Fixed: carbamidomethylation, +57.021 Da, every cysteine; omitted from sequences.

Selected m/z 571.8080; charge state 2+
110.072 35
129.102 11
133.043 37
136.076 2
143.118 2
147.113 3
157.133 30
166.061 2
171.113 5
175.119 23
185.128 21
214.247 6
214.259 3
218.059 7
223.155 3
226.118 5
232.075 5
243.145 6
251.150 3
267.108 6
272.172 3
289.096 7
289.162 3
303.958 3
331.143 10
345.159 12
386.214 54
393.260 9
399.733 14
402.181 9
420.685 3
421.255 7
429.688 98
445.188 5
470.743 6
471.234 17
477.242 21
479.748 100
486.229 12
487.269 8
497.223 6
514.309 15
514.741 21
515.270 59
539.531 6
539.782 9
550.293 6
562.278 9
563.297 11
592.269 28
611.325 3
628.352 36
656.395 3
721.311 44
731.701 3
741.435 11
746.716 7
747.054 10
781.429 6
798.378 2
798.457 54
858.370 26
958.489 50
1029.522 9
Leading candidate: LACGLNKPNR
Certainty: confident, 99%
Elemental formula: C47H83N17O14S
Mass error: -1.0 ppm
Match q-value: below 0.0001
From protein: DNA polymerase eta (Polh, Q9JJN0)
Location: 224-233
Protein's organism: Mus musculus
Measured neutral mass: 1141.601 Da
Stretches of unproven order: none
Assignments: 175.12 is y(1), 289.16 is y(2), 386.21 is y(3), 514.31 is y(4), 628.35 is y(5), 741.44 is y(6), 798.46 is y(7), 399.73 is y(7)(2+), 958.49 is y(8), 479.75 is y(8)(2+), 1029.52 is y(9), 185.13 is b(2), 345.16 is b(3), 402.18 is b(4), 515.27 is b(5), 611.33 is y(5)-17, 781.43 is y(7)-17, 471.23 is y(8)-17(2+), 157.13 is a(2), 487.27 is a(5), 563.30 is prec-17(2+), 218.06 is internal CG, 232.08 is internal AC, 243.15 is internal NK, 289.10 is internal ACG, 331.14 is internal CGL, 445.19 is internal CGLN, 133.04 is C(cam) immonium
Likely interfering peptide: LGIHEDSTNR/2 at m/z 571.28, with 171.11 is b(2), 421.26 is b(4), 477.24 is y(4), 592.27 is y(5), 721.31 is y(6), 858.37 is y(7)

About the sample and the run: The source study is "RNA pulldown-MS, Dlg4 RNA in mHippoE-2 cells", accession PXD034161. This one is from Mus musculus. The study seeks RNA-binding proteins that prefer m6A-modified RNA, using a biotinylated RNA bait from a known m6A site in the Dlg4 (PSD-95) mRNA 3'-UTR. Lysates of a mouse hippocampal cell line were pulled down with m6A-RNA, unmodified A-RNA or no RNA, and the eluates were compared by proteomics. Recorded for this sample: strain: mHippoE-2; material: hippocampal cell line lysate; extract: RNA pulldown, streptavidin-agarose, biotin elution. Proteolysis: trypsin. Measurements were performed with Q Exactive HF as the instrument.